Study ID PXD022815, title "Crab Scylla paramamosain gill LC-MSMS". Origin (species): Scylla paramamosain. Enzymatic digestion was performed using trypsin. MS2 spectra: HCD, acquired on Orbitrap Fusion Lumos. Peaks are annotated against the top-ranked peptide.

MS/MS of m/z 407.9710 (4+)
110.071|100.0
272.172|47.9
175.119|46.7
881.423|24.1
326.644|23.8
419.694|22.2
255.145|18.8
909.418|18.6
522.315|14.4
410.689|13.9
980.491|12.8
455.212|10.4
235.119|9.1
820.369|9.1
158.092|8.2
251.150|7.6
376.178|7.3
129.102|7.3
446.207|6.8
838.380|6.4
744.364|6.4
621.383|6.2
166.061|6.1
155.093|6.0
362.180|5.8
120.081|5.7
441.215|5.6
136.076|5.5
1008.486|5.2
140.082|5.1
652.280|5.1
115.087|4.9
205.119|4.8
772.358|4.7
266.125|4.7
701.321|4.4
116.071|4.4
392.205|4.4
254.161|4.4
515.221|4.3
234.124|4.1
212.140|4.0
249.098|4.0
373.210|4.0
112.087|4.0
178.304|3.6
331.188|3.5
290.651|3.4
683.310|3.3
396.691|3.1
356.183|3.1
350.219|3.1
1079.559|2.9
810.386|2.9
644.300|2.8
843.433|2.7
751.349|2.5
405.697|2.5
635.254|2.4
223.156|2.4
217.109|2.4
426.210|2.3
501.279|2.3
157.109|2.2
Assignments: y(1) +R at 175.119; y(2) +P at 272.172; y(3)^2 +H at 205.119; y(4) +I at 522.315; y(5) +V at 621.383; b(2) +HQ at 266.125; b(5) +DRD at 652.280; b(5)^2 at 326.644; b(6) +V at 751.349; b(6)^2 at 376.178; b(7) +S at 838.380; b(7)^2 at 419.694; b(8) +A at 909.418; b(8)^2 at 455.212; b(9) +V at 1008.486; y(1)-H2O at 157.109; y(1)-NH3 at 158.092; y(2)-H2O at 254.161; y(2)-NH3 at 255.145; y(3)-NH3 at 392.205; b(2)-NH3 at 249.098; b(5)-NH3 at 635.254; b(7)-H2O at 820.369; b(7)-H2O^2 at 410.689; b(8)-H2O^2 at 446.207; a(7) at 810.386; a(8) at 881.423; a(9) at 980.491; internal IH-CO at 223.156; internal HP at 235.119; internal IH at 251.150; internal VIH at 350.219; internal QDRD at 515.221; imm(H) at 110.071; imm(R-NH3) at 112.087
Peptide call: HQDRDVSAVVIHPR
Posterior probability: 99%
Formula: C69H113N25O21; Precursor error: +0.4 ppm; Intensity explained: 79%; Bonds covered: 10 of 13